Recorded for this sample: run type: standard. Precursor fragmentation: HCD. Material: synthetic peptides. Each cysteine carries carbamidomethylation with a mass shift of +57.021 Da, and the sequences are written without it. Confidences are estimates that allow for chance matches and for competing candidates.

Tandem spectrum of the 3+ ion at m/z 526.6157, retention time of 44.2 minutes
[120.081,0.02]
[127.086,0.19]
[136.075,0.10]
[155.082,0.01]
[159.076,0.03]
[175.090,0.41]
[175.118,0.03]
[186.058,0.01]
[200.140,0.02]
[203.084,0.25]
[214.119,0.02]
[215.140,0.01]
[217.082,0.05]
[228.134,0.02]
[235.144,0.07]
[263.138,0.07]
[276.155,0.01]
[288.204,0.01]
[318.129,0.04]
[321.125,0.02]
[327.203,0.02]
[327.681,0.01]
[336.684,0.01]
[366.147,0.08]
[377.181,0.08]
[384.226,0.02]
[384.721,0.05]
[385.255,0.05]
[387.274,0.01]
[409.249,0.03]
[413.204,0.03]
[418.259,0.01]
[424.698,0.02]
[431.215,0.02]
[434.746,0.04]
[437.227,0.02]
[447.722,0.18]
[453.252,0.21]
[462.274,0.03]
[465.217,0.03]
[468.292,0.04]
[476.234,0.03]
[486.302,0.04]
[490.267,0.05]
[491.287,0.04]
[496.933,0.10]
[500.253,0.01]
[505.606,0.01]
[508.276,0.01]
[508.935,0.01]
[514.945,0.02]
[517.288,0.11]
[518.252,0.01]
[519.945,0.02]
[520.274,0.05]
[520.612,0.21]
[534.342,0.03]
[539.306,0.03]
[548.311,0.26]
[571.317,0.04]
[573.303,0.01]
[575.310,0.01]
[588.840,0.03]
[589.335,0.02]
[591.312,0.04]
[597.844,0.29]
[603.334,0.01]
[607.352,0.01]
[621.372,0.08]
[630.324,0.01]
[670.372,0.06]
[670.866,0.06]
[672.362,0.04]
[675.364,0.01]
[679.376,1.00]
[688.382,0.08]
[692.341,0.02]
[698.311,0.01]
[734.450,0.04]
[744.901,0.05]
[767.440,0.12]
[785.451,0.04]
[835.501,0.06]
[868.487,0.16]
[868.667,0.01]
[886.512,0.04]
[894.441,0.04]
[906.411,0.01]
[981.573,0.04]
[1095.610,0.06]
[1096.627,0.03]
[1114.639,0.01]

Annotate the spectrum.
y1 +R at 175.118, y2 +I at 288.204, y3 +P at 385.255, y5 +GE at 571.317, y6 +T at 672.362, y6++ at 336.684, y7 +L at 785.451, y12++ at 688.382, b2 +AM at 203.084, b3 +Y at 366.147, b4 +V at 465.217, b6 +NL at 692.341, y6-H2O++ at 327.681, y7-H2O at 767.440, y7-H2O++ at 384.226, y7-NH3++ at 384.721, y8-H2O at 868.487, y8-H2O++ at 434.746, y9-H2O at 981.573, y9-H2O++ at 491.287, y10-H2O at 1095.610, y10-H2O++ at 548.311, y11-H2O++ at 597.844, y12-H2O++ at 679.376, y13-H2O++ at 744.901, a2 at 175.090, p-H2O+++ at 520.612, int(TG) at 159.076, int(NL-CO) at 200.140, int(VN) at 214.119, int(LT) at 215.140, int(NL) at 228.134, int(YV-CO) at 235.144, int(YV) at 263.138, int(VNL) at 327.203, int(YVN) at 377.181, int(YVNL) at 490.267, imm(Y) at 136.075

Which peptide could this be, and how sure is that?
AMYVNLTLTGEPIR
Confidence: 99%

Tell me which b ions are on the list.
b2, b3, b4 and b6.

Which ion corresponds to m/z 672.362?
m/z 672.362 represents y6, namely the last 6 residues (TGEPIR), charge 1+.

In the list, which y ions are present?
y1, y2, y3, y5, y6, y7 and y12.

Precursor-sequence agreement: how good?
Calculation gives m/z 526.6167, hence an error of -1.9 ppm.